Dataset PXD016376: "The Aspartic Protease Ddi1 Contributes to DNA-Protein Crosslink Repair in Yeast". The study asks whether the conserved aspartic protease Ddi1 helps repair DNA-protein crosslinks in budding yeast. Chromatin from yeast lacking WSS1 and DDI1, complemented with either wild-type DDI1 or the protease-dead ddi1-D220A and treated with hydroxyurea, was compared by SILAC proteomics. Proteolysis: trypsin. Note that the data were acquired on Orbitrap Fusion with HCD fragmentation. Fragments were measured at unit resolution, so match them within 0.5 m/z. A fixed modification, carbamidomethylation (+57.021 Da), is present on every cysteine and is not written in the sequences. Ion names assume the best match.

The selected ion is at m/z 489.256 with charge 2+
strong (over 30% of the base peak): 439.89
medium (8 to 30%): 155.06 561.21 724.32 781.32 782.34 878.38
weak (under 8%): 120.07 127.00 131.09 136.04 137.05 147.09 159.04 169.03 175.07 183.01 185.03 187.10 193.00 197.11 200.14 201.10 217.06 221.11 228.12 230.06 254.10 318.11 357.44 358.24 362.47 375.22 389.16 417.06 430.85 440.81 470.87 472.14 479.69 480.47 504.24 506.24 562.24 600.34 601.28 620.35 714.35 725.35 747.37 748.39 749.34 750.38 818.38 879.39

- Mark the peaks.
  175.07 y1 +R, 375.22 y3 +SI, 504.24 y4 +E, 561.21 y5 +G, 724.32 y6 +Y, 781.32 y7 +G, 878.38 y8 +P, 439.89 y8^2, 197.11 b2 +VP, 169.03 a2, 136.04 Y immonium, 562.24 y5+i, 725.35 y6+i, 782.34 y7+i, 879.39 y8+i

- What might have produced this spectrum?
  VPGYGESIR
How sure: 0.99

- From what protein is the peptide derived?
  Ribosome biogenesis protein ERB1 (ERB1, Q04660), residues 377 to 385.

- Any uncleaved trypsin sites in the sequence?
  Zero.

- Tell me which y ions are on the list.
  y1, y3, y4, y5, y6, y7 and y8.

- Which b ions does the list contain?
  b2.